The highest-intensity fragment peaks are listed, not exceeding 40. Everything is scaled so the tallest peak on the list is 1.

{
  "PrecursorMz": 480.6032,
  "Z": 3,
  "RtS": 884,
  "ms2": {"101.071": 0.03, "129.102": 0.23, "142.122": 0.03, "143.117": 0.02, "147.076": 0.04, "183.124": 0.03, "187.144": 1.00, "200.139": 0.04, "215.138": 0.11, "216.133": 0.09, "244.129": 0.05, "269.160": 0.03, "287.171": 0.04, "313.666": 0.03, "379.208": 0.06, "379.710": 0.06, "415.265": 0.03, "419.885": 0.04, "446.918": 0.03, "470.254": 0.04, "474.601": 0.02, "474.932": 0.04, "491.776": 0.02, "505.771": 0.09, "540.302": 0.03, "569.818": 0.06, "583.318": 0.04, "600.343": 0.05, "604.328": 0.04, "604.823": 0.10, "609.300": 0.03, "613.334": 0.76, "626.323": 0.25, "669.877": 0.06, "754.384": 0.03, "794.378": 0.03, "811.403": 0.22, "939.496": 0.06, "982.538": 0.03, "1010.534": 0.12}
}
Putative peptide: TISKAKGQPREPQ, 99%
Monoisotopic mass: 1438.7892 Da
Mass error: -1.0 ppm
Precursor neutral mass: 1438.788 Da
Residues the ladder does not order: P9-E11
Ions assigned:
ion	m/z
Q immonium	101.071
y1	147.076
a2	187.144
internal KA	200.139
b2	215.138
internal SK	216.133
y2	244.129
internal SKA-H2O	269.160
internal SKA	287.171
y5++	313.666
internal SKAK	415.265
y12+++	446.918
y8++	470.254
p-H2O+++	474.601
p-H2O+++ isotope	474.932
y9++	505.771
y10++	569.818
y11-H2O++	604.328
y11-NH3++	604.823
y5-NH3	609.300
y11++	613.334
y5	626.323
y12++	669.877
y6	754.384
y7-NH3	794.378
y7	811.403
y8	939.496
y9	1010.534

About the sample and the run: Derived from Homo sapiens. MS2 fragmentation method: HCD.